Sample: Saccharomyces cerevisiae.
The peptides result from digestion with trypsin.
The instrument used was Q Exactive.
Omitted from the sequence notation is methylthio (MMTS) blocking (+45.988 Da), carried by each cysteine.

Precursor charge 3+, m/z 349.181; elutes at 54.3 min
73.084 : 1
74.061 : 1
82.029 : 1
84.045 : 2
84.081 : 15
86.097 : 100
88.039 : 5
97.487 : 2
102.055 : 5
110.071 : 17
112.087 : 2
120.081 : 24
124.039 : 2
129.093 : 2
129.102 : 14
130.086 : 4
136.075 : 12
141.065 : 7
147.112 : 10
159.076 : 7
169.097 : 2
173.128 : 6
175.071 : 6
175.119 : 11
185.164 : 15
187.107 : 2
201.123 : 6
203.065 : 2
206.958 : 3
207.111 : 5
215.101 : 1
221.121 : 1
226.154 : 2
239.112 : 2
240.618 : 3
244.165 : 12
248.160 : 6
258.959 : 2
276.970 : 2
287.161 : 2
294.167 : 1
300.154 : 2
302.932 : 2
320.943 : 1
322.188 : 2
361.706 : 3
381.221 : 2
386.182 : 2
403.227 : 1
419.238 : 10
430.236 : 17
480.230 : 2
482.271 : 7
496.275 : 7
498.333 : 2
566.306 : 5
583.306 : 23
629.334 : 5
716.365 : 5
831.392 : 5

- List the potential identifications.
  GEHRFPFR, 0.99

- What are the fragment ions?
  84.05 → Imm-E-H2O
102.06 → Imm-E
110.07 → Imm-H
112.09 → Imm-R-NH3
120.08 → Imm-F
159.08 → a2
175.12 → y1
240.62 → b4^2
287.16 → y6^3
322.19 → y2
361.71 → y5^2
419.24 → y3
430.24 → y6^2
480.23 → b4
566.31 → y4
Probably co-isolated: LVDSFTHPK, 3+, precursor 348.52. Ions: y1 147.11, y2 244.17, y3 381.22, y4 482.27, y5 629.33, y6 716.37, y7 831.39